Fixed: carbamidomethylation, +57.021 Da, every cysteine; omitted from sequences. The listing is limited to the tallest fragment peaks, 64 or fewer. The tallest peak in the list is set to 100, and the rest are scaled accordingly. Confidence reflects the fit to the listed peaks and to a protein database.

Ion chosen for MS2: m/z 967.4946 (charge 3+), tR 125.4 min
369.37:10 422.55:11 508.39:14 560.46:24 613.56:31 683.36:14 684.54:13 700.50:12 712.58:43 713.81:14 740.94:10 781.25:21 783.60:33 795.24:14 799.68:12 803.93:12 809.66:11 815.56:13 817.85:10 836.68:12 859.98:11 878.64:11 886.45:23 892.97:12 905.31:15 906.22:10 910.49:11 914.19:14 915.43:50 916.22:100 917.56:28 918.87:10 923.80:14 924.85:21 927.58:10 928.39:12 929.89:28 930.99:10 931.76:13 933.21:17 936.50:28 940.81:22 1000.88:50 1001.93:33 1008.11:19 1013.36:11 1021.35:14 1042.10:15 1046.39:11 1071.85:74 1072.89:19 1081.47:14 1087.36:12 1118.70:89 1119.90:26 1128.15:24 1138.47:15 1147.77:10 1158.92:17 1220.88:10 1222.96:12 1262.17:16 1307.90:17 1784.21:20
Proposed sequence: AALLEELFLAPVCQQVPAWM[Oxidation]DDVLR
Probability: 0.20
Runners-up: AALLEELFLAPVCQQVPAW[Oxidation]MDDVLR (0.10); another sequence or form (0.70)
Measured neutral mass: 2899.462 Da
Peak labels for the leading candidate: 369.37 b4 | 712.58 a7 | 817.85 y13 2+ | 915.43 y15 2+ | 931.76 b17-H2O 2+ | 940.81 b17 2+ | 1000.88 b9 | 1001.93 b9 M+1 | 1071.85 b10 | 1072.89 b10 M+1 | 1081.47 y18 2+ | 1118.70 y9 | 1119.90 y9 M+1

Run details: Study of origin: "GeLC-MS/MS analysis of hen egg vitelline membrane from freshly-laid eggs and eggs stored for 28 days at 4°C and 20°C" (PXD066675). In terms of species, the sample is from Gallus gallus. Recorded for this sample: strain: Lohmann Tradition laying hens; material: egg vitelline membrane; time: 28 days storage; treatment: storage at 20 °C. Protease: trypsin. Mass spectrometer: LTQ Orbitrap Velos. Fragment masses are of low resolution, good to about 0.5 m/z.